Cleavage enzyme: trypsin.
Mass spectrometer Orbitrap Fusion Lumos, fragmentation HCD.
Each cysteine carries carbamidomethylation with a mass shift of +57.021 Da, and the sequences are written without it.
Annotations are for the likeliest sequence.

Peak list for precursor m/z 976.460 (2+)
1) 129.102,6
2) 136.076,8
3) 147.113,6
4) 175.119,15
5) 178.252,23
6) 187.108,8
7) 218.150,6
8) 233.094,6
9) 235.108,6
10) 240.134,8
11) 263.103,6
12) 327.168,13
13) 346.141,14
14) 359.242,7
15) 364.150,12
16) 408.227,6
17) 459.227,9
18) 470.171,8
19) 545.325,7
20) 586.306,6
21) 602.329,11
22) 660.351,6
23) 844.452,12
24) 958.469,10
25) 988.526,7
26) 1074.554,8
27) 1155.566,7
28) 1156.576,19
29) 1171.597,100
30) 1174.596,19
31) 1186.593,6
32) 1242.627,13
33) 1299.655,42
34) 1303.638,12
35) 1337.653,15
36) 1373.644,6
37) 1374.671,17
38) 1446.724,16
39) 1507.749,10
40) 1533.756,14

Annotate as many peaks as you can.
y1 +R 175.119, y3 +LA 359.242, y5 +NE 602.329, y7 +LE 844.452, y10 +PTE 1171.597, y10++ 586.306, y11 +A 1242.627, y12 +G 1299.655, y13 +F 1446.724, y14 +S 1533.756, a2 233.094, internal SF 235.108, internal GAPT 327.168

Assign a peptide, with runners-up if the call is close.
  EMGTSFGAPTELENELAR (0.99)

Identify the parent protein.
Glutamate-1-semialdehyde 2,1-aminomutase (hemL, Q2RJ31), residues 87 to 104; number of other genes with the same peptide: 1.